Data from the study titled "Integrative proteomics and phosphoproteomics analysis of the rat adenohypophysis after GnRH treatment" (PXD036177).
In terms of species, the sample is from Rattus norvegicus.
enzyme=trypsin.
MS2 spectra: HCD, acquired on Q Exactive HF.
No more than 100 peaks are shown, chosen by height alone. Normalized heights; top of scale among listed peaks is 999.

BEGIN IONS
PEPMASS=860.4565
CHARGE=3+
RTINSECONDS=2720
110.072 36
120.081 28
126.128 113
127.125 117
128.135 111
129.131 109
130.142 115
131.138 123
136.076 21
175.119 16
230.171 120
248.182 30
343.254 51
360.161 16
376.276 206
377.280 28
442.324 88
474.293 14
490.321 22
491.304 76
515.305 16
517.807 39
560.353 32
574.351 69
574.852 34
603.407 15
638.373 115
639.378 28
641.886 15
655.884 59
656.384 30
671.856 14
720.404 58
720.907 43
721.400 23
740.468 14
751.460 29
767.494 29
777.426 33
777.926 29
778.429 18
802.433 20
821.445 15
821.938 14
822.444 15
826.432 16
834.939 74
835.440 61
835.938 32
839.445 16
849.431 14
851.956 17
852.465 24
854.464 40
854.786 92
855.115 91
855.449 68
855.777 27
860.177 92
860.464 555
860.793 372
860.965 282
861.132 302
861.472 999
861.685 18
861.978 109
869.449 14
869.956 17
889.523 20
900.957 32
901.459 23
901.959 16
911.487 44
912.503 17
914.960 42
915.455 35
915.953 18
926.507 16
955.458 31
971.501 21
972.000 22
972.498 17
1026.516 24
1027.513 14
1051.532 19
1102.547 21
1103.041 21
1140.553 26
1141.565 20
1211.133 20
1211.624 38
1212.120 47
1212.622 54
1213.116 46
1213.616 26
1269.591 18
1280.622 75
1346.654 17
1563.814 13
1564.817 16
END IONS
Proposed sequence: [TMT6plex]-SK[TMT6plex]LC[Carbamidomethyl]SLYENDC[Carbamidomethyl]IFDK[TMT6plex] (firm, 99%)
Modified residues: a TMT 6/10/11-plex tag on the N-terminus, a TMT 6/10/11-plex tag on K2, carbamidomethylation on C4, carbamidomethylation on C11 and a TMT 6/10/11-plex tag on K15 | Formula: C105[13C]12H186N23[15N]3O34S2 | Matched intensity: 40% | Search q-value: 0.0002
Annotation:
120.08  immonium F
126.13  reporter ion
127.13  reporter ion
128.14  reporter ion
129.13  reporter ion
130.14  reporter ion
131.14  reporter ion
136.08  immonium Y
230.17  intact tag
376.28  y1
377.28  y1 isotope
474.29  b4²⁺
491.30  y2
517.81  b5²⁺
574.35  b6²⁺
574.85  b6²⁺ isotope
638.37  y3
639.38  y3 isotope
655.88  b7²⁺
656.38  b7²⁺ isotope
720.40  b8²⁺
720.91  b8²⁺ isotope
751.46  y4
777.43  b9²⁺
777.93  b9²⁺ isotope
778.43  b9²⁺ 2nd isotope
826.43  b10-NH3²⁺
834.94  b10²⁺
835.44  b10²⁺ isotope
835.94  b10²⁺ 2nd isotope
854.79  precursor-NH3³⁺
855.12  precursor-NH3³⁺ isotope
855.45  precursor-NH3³⁺ 2nd isotope
855.78  precursor-NH3³⁺ 3rd isotope
911.49  y5
914.96  b11²⁺
915.46  b11²⁺ isotope
915.95  b11²⁺ 2nd isotope
971.50  b12²⁺
972.00  b12²⁺ isotope
972.50  b12²⁺ 2nd isotope
1026.52  y6
1027.51  y6 isotope
1102.55  b14²⁺
1103.04  b14²⁺ isotope
1140.55  y7
1141.57  y7 isotope
1269.59  y8